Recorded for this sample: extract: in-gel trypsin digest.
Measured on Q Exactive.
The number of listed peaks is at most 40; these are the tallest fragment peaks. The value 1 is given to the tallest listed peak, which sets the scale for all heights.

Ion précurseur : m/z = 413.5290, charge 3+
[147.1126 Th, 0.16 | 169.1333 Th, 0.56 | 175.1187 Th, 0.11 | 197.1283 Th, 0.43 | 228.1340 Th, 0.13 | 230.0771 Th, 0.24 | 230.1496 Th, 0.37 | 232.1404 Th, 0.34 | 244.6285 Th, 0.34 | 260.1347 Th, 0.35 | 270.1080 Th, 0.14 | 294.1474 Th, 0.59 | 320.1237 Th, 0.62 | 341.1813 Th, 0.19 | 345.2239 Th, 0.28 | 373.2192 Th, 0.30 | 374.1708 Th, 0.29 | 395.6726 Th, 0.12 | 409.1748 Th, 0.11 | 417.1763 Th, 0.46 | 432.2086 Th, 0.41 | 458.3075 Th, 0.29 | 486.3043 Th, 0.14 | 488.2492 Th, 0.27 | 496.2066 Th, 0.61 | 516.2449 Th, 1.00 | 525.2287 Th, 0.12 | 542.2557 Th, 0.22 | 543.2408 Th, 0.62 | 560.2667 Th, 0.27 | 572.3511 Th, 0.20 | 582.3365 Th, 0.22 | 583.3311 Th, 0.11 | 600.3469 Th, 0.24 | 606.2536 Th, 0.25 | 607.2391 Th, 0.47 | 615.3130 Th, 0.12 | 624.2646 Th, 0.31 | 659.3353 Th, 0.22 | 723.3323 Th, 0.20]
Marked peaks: 147.11: y1; 294.15: y2; 409.17: y3; 496.21: y4; 624.26: y5; 723.33: y6; 320.12: b3; 417.18: b4; 516.24: b5; 615.31: b6; 230.15: y2-CH4SO; 432.21: y4-CH4SO; 560.27: y5-CH4SO; 606.25: y5-H2O; 607.24: y5-NH3; 659.34: y6-CH4SO; 488.25: a5; 270.11: internal-GDP
Ranked matches:
1. FGDPVVQSDM(+15.99)K: firm, 99%
Measured neutral mass: 1237.565 Da
Order not fixed by the main ion series: F1-D3